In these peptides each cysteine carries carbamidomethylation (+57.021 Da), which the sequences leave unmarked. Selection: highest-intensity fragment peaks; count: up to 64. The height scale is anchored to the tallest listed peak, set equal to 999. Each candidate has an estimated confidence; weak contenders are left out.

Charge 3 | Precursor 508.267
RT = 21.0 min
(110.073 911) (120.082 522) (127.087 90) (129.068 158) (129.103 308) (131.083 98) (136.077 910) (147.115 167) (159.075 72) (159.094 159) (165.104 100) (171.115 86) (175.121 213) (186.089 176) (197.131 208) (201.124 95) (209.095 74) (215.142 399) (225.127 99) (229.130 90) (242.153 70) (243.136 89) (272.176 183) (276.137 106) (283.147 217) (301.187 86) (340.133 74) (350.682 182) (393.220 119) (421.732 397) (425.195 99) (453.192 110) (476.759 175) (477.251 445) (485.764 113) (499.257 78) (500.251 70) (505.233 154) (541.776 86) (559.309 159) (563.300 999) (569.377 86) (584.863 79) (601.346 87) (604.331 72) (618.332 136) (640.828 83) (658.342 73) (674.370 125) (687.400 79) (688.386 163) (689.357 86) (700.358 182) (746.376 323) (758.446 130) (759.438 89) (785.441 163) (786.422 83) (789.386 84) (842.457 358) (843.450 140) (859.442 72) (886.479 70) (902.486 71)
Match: ELYFQGPSSNKPR (very high, 99%)
Mods: none | Chemical formula: C68H103N19O21 | Theoretical neutral mass: 1521.7576 Da | Cleavages seen: 8 of 12 | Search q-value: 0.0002 | Precursor neutral mass: 1521.779 Da | Peptide ends: one end was not made by the enzyme | Order not fixed by the main ion series: E1-L2, Y3-F4, S9-K11
Assignments: 120.08 = imm(F) | 136.08 = imm(Y) | 175.12 = y1 | 215.14 = a2 | 225.13 = b2-18 | 243.14 = b2 | 272.18 = y2 | 393.22 = y7^2 | 421.73 = y8^2 | 476.76 = y9-18^2 | 477.25 = y9-17^2 | 485.76 = y9^2 | 601.35 = y5 | 640.83 = y11^2 | 688.39 = y6 | 785.44 = y7 | 842.46 = y8

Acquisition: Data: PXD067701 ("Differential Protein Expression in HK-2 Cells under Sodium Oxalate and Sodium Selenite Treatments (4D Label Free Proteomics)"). The sample was sourced from Homo sapiens. The sample: strain: HK-2; material: cells. The digest was prepared with trypsin. Instrument: Q Exactive (fragmentation by HCD).